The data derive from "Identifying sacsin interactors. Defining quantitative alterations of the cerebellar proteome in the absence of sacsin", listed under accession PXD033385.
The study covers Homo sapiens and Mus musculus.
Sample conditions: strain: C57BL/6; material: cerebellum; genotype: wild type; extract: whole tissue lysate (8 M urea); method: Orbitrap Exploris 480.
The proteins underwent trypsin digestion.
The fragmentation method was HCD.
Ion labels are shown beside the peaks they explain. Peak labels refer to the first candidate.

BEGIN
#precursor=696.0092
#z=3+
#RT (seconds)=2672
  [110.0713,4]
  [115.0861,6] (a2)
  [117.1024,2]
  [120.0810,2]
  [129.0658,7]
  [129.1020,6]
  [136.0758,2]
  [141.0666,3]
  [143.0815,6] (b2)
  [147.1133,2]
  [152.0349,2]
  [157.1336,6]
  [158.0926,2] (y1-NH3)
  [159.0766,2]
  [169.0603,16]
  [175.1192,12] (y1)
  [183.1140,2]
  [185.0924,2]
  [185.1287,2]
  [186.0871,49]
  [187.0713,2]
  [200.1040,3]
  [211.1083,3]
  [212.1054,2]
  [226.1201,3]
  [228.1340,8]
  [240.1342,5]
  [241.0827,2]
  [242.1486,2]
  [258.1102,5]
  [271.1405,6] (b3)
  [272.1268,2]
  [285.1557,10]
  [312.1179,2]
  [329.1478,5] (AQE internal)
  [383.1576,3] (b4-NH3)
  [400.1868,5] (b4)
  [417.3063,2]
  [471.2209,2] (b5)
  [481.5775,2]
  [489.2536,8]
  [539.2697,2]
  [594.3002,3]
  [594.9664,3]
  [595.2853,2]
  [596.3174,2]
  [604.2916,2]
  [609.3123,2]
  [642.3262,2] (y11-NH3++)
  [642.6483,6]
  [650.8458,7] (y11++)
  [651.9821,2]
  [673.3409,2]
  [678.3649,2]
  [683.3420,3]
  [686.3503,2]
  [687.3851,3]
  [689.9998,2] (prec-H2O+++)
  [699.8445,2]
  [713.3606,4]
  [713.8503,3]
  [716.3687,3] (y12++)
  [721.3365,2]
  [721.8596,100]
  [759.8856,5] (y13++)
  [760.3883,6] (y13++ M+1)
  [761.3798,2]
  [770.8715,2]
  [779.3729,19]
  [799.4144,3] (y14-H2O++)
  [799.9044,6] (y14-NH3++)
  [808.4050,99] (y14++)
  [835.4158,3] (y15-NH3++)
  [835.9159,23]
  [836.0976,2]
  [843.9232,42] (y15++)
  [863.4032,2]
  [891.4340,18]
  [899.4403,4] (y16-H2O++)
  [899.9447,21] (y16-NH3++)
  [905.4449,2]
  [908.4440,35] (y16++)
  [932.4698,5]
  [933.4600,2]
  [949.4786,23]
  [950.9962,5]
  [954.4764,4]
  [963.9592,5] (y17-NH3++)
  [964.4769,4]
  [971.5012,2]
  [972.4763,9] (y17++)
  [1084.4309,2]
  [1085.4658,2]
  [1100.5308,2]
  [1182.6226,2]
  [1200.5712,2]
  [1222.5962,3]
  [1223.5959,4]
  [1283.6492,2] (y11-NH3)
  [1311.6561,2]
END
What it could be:
1) AAQEAPSMPRDNMASLIQR: fairly confident, 90%
Modifications: none; Calculated monoisotopic mass: 2085.0095 Da; Explained intensity: 40%; Cleavages seen: 8 of 18; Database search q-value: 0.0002; From protein: 2-aminoethanethiol dioxygenase (Ado, A0AA74KTB8); Position in protein: 20-38; Protein's organism: Mus musculus; Precursor neutral mass: 2085.006 Da; Residues the ladder does not order: P9-Q18